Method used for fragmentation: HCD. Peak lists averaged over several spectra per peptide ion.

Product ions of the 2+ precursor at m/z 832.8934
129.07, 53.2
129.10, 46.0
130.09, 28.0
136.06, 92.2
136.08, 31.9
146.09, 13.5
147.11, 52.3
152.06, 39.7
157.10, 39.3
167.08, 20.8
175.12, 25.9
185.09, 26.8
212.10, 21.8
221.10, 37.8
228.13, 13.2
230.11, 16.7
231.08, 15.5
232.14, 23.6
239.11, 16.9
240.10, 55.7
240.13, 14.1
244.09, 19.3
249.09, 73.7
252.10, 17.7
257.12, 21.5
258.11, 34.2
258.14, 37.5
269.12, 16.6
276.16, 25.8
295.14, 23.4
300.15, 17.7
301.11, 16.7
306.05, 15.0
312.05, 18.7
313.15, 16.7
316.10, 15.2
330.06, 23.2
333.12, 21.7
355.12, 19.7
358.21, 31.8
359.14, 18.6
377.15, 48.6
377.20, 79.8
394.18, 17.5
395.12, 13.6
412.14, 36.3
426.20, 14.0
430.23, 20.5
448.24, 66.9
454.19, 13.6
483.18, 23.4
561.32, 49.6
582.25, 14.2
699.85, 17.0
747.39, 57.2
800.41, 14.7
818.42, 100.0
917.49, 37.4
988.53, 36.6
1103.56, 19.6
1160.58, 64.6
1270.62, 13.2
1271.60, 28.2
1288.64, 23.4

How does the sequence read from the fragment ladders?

The 2+ precursor at m/z 832.8934 corresponds to a neutral mass of 1663.772 Da.

Here is the y series, read from the C-terminus and starting from water plus a proton (19.018):
y1 147.11: +128.09 = K
y2 276.16: +129.05 = E
y3 377.20: +101.04 = T
y4 448.24: +71.04 = A
y5 561.32: +113.08 = L/I
y ion 747.39: +186.07 = possibly W, or A + D, or E + G
y ion 818.42: +71.03 = A
y ion 917.49: +99.07 = V
y ion 988.53: +71.04 = A
y ion 1103.56: +115.03 = D
y ion 1160.58: +57.02 = G
y ion 1288.64: +128.06 = Q
Going from the last y ion to the whole peptide (MH+): 376.14 = a gap, not read here

b-ion ladder, read starting at the N-terminus, from a single proton (1.007):
b2 249.09: +248.08 = possibly M(+15.99) + T
b3 377.15: +128.06 = Q

From these steps alone: <gap 248.08>QQGDAVA<gap 186.07>LATEK. L stands for leucine or isoleucine, which have the same mass.

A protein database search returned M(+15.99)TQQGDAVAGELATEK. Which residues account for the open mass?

248.08: M(+15.99)T, 248.083 by calculation
186.07: GE, 186.064 by calculation
Whole peptide: calculated 1663.772 Da, measured 1663.772.

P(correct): 99%
Interpreted peaks: y8 = 818.42 | y3 = 377.20 | b2 = 249.09 | y4 = 448.24 | y12 = 1160.58 | y7 = 747.39 | int(AGE-H2O) = 240.10 | int(AG) = 129.07 | y1 = 147.11 | y5 = 561.32 | b3 = 377.15 | y1-H2O = 129.10 | a2 = 221.10 | y2-H2O = 258.14 | y9 = 917.49 | y10 = 988.53 | int(AGE) = 258.11 | y1-NH3 = 130.09 | b2-CH4SO = 185.09 | y2 = 276.16 | y13 = 1288.64 | int(TQ-H2O) = 212.10 | int(QQ) = 257.12 | y4-H2O = 430.23 | y11 = 1103.56 | int(GDA) = 244.09 | b3-H2O = 359.14 | int(GEL) = 300.15 | y14-H2O²⁺ = 699.85 | int(QGD) = 301.11 | int(TQ) = 230.11 | b3-CH4SO = 313.15 | b2-H2O = 231.08 | y8-H2O = 800.41 | int(VAG) = 228.13